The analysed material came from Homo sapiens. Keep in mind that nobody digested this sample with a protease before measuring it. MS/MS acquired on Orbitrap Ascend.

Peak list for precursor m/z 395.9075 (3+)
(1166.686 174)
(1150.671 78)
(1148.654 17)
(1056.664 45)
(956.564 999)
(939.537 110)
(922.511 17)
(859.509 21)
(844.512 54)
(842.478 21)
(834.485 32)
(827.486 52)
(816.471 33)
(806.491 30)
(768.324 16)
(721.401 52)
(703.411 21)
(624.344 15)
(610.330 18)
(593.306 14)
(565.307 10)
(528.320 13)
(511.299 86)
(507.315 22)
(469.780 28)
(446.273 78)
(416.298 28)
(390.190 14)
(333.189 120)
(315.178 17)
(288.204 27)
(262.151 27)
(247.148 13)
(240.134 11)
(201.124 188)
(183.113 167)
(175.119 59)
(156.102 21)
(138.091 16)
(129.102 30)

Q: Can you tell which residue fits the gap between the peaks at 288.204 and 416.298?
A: Spacing 128.094 -> lysine (K), residue mass 128.095.

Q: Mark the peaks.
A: 175.12: y1 +R; 288.20: y2 +L; 416.30: y3 +K; 844.51: y7; 1056.66: y9 +VI; 827.49: y7-NH3; 624.34: b6-H2O; 201.12: a2

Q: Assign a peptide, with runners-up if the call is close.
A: EVIRSGQKLR
Reliability: very high
Another precursor seems to contribute: EVPREKLASR/3 at m/z 395.56, with 262.15: y2; 333.19: y3; 446.27: y4; 703.41: y6; 859.51: y7; 956.56: y8